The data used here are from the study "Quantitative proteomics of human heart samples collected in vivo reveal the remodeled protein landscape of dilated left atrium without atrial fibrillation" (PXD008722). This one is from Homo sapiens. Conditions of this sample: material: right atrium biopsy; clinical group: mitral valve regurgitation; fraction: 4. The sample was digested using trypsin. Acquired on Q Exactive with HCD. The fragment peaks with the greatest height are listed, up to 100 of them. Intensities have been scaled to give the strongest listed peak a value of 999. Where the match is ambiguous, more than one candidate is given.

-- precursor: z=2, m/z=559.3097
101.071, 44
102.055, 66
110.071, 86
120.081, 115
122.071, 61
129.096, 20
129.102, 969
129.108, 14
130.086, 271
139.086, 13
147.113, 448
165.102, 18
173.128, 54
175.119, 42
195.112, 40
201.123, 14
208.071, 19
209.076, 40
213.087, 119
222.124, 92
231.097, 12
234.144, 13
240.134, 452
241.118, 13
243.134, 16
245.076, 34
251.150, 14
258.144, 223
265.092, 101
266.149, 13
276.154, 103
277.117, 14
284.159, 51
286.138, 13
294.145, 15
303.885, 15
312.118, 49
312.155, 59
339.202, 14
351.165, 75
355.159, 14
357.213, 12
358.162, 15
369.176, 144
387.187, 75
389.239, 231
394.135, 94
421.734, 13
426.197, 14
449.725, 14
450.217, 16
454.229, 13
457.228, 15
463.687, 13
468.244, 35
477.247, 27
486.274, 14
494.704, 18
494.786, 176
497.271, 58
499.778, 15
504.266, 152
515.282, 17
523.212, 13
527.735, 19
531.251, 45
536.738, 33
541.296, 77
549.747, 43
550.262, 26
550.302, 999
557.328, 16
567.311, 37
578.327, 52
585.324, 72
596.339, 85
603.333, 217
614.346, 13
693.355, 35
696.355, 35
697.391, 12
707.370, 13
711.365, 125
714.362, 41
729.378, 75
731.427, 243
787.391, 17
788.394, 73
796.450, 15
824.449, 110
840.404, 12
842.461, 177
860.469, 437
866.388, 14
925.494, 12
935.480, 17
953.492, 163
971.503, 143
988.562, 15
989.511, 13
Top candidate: EKEKVDLEK - 0.99
Modifications: none; Formula: C48H84N12O18; Monoisotopic mass: 1116.6027 Da; Precursor error: +2.0 ppm; Share of listed intensity explained: 74%; Cleavages seen: 8 of 8; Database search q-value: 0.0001; Source protein: Isoform 3 of Aspartyl/asparaginyl beta-hydroxylase (ASPH, Q12797-3)
Assigned peaks: 147.113 is y1, 276.154 is y2, 389.239 is y3, 504.266 is y4, 603.333 is y5, 731.427 is y6, 860.469 is y7, 988.562 is y8, 494.786 is y8^2, 258.144 is b2, 387.187 is b3, 515.282 is b4, 614.346 is b5, 729.378 is b6, 842.461 is b7, 421.734 is b7^2, 971.503 is b8, 129.102 is y1-H2O, 130.086 is y1-NH3, 585.324 is y5-H2O, 357.213 is y6-H2O^2, 486.274 is y8-NH3^2, 240.134 is b2-H2O, 241.118 is b2-NH3, 369.176 is b3-H2O, 497.271 is b4-H2O, 596.339 is b5-H2O, 711.365 is b6-H2O, 824.449 is b7-H2O, 953.492 is b8-H2O, 477.247 is b8-H2O^2, 102.055 is a1, 550.302 is precursor-H2O^2, 243.134 is internal-LE, 358.162 is internal-DLE, 457.228 is internal-VDLE